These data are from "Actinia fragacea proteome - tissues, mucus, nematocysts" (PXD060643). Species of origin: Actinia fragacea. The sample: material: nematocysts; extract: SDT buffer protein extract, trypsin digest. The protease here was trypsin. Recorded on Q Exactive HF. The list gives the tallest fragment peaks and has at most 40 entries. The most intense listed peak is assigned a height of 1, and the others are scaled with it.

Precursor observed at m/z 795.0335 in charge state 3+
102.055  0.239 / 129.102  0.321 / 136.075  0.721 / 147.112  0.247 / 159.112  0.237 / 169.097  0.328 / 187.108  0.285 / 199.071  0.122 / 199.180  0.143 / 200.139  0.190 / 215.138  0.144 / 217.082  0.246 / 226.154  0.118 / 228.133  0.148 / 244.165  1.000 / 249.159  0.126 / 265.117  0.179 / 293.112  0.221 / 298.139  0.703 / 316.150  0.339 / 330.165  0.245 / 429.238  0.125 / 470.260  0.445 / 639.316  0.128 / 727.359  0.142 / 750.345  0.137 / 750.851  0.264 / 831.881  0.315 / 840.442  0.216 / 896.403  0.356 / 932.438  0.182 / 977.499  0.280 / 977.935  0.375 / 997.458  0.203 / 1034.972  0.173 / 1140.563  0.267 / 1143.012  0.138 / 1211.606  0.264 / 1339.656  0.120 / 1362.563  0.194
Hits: {"VSELYEYC(+57.02)QAYHLEQPEPK": 0.99}
Modified residues: carbamidomethylation on C8
Calculated monoisotopic mass: 2382.0838 Da
Error: -2.2 ppm
Matched intensity: 81%
Cleavages seen: 15 of 18
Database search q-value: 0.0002
Interpreted peaks:
102.055  0.239 imm E / 129.102  0.321 y1-H2O / 136.075  0.721 imm Y / 147.112  0.247 y1 / 159.112  0.237 a2 / 169.097  0.328 b2-H2O / 187.108  0.285 b2 / 199.071  0.122 int. SE-H2O / 199.180  0.143 ? / 200.139  0.190 ? / 215.138  0.144 ? / 217.082  0.246 int. SE / 226.154  0.118 y2-H2O / 228.133  0.148 ? / 244.165  1.000 y2 / 249.159  0.126 ? / 265.117  0.179 int. YE-CO / 293.112  0.221 int. YE / 298.139  0.703 b3-H2O / 316.150  0.339 b3 / 330.165  0.245 int. SEL / 429.238  0.125 b4 / 470.260  0.445 y4 / 639.316  0.128 ? / 727.359  0.142 y6 / 750.345  0.137 y12^2 / 750.851  0.264 ? / 831.881  0.315 y13^2 / 840.442  0.216 y7 / 896.403  0.356 y14^2 / 932.438  0.182 ? / 977.499  0.280 y8 / 977.935  0.375 y15^2 / 997.458  0.203 ? / 1034.972  0.173 ? / 1140.563  0.267 y9 / 1143.012  0.138 ? / 1211.606  0.264 y10 / 1339.656  0.120 y11 / 1362.563  0.194 ?